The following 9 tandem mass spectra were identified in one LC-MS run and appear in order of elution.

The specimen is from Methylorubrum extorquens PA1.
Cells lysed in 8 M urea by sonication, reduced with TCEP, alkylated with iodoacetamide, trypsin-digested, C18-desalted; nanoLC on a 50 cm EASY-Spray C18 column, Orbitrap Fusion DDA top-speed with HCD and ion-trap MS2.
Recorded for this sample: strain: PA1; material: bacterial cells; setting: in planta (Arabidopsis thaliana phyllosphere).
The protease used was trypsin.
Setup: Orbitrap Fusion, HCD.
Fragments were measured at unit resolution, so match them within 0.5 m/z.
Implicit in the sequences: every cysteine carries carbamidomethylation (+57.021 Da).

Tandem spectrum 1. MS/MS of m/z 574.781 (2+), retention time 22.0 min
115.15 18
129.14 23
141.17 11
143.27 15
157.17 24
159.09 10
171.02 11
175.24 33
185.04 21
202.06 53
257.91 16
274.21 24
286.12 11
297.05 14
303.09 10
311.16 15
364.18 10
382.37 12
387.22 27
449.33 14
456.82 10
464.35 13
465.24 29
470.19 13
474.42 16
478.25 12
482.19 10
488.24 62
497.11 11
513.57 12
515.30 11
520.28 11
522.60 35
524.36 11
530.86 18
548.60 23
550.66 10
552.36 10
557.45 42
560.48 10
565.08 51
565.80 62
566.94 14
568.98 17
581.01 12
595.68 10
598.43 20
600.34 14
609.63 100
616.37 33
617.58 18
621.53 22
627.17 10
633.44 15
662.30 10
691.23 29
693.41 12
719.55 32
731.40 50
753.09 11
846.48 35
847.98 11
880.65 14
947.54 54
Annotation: 175.24 is y1; 274.21 is y2; 387.22 is y3; 488.24 is y4; 616.37 is y5; 731.40 is y6; 846.48 is y7; 947.54 is y8; 474.42 is y8^2; 202.06 is b2; 303.09 is b3; 157.17 is y1-H2O; 185.04 is b2-NH3; 286.12 is b3-NH3; 565.80 is precursor-H2O^2
Rank 1: SNTDDQTLVR
Confidence in the match: 99%

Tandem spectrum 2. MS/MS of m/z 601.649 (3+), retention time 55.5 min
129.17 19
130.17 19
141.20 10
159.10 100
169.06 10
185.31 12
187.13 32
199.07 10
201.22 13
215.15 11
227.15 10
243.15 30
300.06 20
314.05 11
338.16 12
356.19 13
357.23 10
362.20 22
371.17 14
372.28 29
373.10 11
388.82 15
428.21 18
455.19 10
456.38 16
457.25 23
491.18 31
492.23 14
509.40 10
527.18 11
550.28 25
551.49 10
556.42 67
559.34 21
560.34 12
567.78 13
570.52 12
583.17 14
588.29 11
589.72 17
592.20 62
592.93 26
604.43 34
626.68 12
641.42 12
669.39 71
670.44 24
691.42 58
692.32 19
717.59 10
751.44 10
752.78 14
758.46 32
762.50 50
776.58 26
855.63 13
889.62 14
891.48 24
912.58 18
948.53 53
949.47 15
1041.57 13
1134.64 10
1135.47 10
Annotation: 362.20 is y4; 491.18 is y5; 604.43 is y6; 691.42 is y7; 762.50 is y8; 891.48 is y9; 948.53 is y10; 1134.64 is y11; 567.78 is y11^2; 243.15 is b2; 457.25 is b4; 556.42 is b5; 669.39 is b6; 855.63 is b7; 428.21 is b7^2; 912.58 is b8; 1041.57 is b9; 129.17 is y1-H2O; 215.15 is a2; 641.42 is a6; 159.10 is imm. W; 492.23 is y5 13C; 670.44 is b6 13C; 692.32 is y7 13C; 949.47 is y10 13C
Rank 1: NKVDVIWGEASIESGAK
Confidence in the match: 99%

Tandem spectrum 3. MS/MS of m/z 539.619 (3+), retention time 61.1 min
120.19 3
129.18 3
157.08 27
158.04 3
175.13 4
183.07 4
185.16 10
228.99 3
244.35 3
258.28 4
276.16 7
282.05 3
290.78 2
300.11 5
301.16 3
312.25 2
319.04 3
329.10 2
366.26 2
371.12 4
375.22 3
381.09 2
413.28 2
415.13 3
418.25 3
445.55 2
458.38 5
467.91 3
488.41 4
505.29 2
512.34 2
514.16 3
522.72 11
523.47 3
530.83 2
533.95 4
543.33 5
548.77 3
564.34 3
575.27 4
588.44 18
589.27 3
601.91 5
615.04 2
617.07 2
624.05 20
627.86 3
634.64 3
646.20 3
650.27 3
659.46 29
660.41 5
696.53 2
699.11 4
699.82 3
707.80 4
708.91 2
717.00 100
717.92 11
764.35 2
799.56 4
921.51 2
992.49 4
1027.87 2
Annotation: 175.13 is y1; 543.33 is y4; 458.38 is y8^2; 522.72 is y9^2; 588.44 is y10^2; 624.05 is y11^2; 659.46 is y12^2; 717.00 is y13^2; 185.16 is b2; 300.11 is b3; 371.12 is b4; 157.08 is a2 or y1-H2O
Rank 1: ALDAAMEVGTDLVRR
Confidence in the match: 99%

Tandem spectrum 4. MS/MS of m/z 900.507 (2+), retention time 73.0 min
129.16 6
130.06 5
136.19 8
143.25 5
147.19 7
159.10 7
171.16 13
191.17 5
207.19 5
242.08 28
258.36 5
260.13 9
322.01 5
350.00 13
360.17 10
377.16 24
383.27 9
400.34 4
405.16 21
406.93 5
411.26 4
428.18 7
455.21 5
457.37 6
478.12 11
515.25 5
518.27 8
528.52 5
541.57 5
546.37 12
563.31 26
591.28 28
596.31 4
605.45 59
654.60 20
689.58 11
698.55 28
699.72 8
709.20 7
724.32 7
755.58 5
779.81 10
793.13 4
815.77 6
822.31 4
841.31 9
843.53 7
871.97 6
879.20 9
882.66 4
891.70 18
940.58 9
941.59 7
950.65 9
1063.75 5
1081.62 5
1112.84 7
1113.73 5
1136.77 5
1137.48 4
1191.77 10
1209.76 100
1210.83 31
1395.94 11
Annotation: 147.19 is y1; 260.13 is y2; 654.60 is y6; 755.58 is y7; 940.58 is y9; 528.52 is y10^2; 1112.84 is y11; 1209.76 is y12; 605.45 is y12^2; 1395.94 is y13; 698.55 is y13^2; 779.81 is y14^2; 871.97 is y16^2; 171.16 is b2; 242.08 is b3; 405.16 is b4; 591.28 is b5; 129.16 is y1-H2O; 1191.77 is y12-H2O; 689.58 is y13-H2O^2; 143.25 is a2; 377.16 is a4; 563.31 is a5; 891.70 is precursor-H2O^2; 136.19 is imm. Y; 159.10 is imm. W; 941.59 is y9 13C; 1113.73 is y11 13C; 1210.83 is y12 13C
Rank 1: GLAYWPGDGKTPALILK
Confidence in the match: 99%

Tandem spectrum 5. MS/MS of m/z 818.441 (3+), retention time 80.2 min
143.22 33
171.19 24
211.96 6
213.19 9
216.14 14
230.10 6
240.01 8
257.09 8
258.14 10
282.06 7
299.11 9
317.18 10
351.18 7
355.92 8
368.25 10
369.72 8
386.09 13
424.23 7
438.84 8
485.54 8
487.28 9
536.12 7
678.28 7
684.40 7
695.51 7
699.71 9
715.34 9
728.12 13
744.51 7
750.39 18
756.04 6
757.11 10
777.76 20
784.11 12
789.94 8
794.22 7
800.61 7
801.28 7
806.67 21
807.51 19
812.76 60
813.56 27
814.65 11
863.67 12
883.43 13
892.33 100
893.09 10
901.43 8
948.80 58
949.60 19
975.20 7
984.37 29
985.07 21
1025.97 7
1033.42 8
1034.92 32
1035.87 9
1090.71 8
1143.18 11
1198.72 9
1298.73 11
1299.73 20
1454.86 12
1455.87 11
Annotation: 695.51 is y5; 794.22 is y6; 1298.73 is y10; 699.71 is y11^2; 1454.86 is y12; 728.12 is y12^2; 777.76 is y13^2; 863.67 is y15^2; 892.33 is y16^2; 948.80 is y17^2; 984.37 is y18^2; 1034.92 is y19^2; 1198.72 is y22^2; 171.19 is b2; 258.14 is b3; 386.09 is b4; 487.28 is b5; 678.28 is y5-NH3; 1033.42 is y8-NH3; 975.20 is y18-H2O^2; 240.01 is b3-H2O; 368.25 is b4-H2O; 143.22 is a2; 230.10 is a3; 1455.87 is y12 13C
Rank 1: GLSQTALGTAVGVTFQQVQKYEK
Confidence in the match: 99%

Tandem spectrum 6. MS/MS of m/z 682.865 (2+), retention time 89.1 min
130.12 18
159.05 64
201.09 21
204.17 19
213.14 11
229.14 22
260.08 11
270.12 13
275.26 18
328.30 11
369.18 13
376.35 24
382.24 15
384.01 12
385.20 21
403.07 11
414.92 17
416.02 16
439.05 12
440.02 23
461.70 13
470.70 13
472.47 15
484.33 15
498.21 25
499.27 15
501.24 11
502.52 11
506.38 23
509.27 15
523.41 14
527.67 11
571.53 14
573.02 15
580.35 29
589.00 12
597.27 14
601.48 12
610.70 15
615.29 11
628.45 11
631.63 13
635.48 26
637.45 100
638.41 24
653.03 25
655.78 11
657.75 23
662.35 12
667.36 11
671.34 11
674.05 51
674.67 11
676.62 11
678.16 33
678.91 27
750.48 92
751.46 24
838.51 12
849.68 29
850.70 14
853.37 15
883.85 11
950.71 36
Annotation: 204.17 is y2; 275.26 is y3; 376.35 is y4; 523.41 is y5; 580.35 is y6; 637.45 is y7; 750.48 is y8; 849.68 is y9; 950.71 is y10; 229.14 is b2; 615.29 is b5; 130.12 is y1-NH3; 506.38 is y5-NH3; 498.21 is b4-H2O; 674.05 is precursor-H2O^2; 159.05 is imm. W; 638.41 is y7 13C; 751.46 is y8 13C; 850.70 is y9 13C
Rank 1: IDWTVLGGFTAGK
Confidence in the match: 99%

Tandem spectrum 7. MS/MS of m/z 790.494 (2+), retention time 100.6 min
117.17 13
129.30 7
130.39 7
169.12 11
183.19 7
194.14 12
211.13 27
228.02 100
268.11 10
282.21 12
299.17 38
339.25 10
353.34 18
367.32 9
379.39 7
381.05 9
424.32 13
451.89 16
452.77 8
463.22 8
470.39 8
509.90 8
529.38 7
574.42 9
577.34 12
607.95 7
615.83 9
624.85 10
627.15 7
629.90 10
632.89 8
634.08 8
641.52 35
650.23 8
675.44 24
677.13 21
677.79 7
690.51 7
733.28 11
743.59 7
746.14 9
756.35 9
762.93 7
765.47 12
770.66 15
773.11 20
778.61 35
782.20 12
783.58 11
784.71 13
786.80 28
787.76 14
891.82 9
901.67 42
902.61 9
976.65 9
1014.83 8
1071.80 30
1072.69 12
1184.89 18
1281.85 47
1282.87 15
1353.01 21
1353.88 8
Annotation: 574.42 is y6; 675.44 is y7; 901.67 is y9; 1014.83 is y10; 1071.80 is y11; 1184.89 is y12; 1281.85 is y13; 641.52 is y13^2; 1353.01 is y14; 677.13 is y14^2; 228.02 is b2; 299.17 is b3; 129.30 is y1-H2O; 470.39 is y5-NH3; 211.13 is b2-NH3; 282.21 is b3-NH3; 379.39 is b4-NH3; 902.61 is y9 13C; 1072.69 is y11 13C; 1282.87 is y13 13C; 1353.88 is y14 13C
Rank 1: VQAPLGILLTSGLGLK
Confidence in the match: 99%

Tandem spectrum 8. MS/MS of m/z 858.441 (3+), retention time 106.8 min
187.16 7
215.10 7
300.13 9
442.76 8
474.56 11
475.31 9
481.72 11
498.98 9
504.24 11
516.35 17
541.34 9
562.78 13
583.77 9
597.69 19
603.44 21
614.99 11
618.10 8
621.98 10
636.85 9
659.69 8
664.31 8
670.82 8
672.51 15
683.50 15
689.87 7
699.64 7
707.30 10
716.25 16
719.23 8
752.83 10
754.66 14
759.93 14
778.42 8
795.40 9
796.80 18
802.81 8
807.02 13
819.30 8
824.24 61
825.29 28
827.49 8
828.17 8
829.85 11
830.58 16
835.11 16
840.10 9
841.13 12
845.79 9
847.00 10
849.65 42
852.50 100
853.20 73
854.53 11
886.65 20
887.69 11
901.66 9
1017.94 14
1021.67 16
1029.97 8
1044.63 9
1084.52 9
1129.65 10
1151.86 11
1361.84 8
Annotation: 474.56 is y4; 603.44 is y5; 886.65 is y8; 1044.63 is y10; 1361.84 is y13; 845.79 is y16^2; 1029.97 is y21^2; 215.10 is b2; 699.64 is y6-NH3; 187.16 is a2; 852.50 is precursor-H2O^3; 887.69 is y8 13C
Rank 1: TLADNAGAVAQSLSETGTGLIEALDR
Confidence in the match: 90%

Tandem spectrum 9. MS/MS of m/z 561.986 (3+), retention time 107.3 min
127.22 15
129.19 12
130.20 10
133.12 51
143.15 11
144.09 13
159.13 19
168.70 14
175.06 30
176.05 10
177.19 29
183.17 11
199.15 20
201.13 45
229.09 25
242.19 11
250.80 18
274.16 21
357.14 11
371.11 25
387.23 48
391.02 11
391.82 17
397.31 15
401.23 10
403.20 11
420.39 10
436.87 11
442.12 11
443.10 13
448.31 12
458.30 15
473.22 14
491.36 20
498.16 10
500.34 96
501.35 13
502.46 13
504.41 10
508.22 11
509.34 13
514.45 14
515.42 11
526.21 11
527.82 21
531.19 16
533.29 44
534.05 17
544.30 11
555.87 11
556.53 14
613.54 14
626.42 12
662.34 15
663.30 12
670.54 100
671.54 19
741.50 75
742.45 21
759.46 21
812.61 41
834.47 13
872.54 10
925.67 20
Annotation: 175.06 is y1; 274.16 is y2; 387.23 is y3; 500.34 is y4; 250.80 is y4^2; 670.54 is y6; 741.50 is y7; 812.61 is y8; 925.67 is y9; 229.09 is b2; 357.14 is b3; 458.30 is b4; 436.87 is b7^2; 508.22 is b9^2; 201.13 is a2; 159.13 is imm. W; 501.35 is y4 13C; 671.54 is y6 13C; 742.45 is y7 13C
Rank 1: DLQTWDIAAGIILVR
Confidence in the match: 99%